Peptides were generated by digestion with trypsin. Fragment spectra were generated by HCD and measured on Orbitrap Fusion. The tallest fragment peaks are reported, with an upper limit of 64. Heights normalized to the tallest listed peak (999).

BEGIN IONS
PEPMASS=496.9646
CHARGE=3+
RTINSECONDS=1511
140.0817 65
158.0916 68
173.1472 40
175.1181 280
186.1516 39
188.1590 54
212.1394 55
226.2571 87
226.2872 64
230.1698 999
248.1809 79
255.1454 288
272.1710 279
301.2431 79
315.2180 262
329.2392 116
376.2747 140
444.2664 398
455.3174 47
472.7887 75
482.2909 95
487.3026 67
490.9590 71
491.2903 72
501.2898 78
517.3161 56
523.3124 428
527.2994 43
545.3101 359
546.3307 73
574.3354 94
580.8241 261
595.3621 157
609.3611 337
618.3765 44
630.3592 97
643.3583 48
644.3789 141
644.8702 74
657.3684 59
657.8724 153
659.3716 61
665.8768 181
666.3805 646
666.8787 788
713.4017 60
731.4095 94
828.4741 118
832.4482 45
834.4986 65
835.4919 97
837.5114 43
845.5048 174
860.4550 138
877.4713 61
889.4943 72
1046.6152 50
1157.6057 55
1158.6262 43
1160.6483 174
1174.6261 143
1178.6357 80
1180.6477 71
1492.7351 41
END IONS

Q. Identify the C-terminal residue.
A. Arginine (R).

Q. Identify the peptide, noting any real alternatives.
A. [TMT6plex]-VDTVSEK[TMT6plex]PR (prob. 99%)

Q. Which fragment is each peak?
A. 175.1181 -> y1+, 272.1710 -> y2+, 315.2180 -> y3++, 845.5048 -> y5+, 472.7887 -> y6++, 523.3124 -> y7++, 1160.6483 -> y8+, 580.8241 -> y8++, 329.2392 -> b1+, 444.2664 -> b2+, 545.3101 -> b3+, 644.3789 -> b4+, 731.4095 -> b5+, 860.4550 -> b6+, 609.3611 -> b7++, 158.0916 -> y1-NH3+, 255.1454 -> y2-NH3+, 828.4741 -> y5-NH3+, 527.2994 -> b3-H2O+, 713.4017 -> b5-H2O+, 301.2431 -> a1+, 517.3161 -> a3+, 490.9590 -> precursor-H2O+++, 491.2903 -> precursor-NH3+++, 455.3174 -> int(K[TMT6plex]P), 487.3026 -> int(EK[TMT6plex]), 574.3354 -> int(SEK[TMT6plex]), 230.1698 -> cleaved tag

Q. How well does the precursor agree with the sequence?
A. Against the calculated m/z of 496.9644, the error is +0.4 ppm.

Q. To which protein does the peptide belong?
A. Histone-lysine N-methyltransferase NSD3 (NSD3, Q9BZ95), residues 231 to 239.

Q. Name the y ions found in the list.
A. y1, y2, y3, y5, y6, y7 and y8.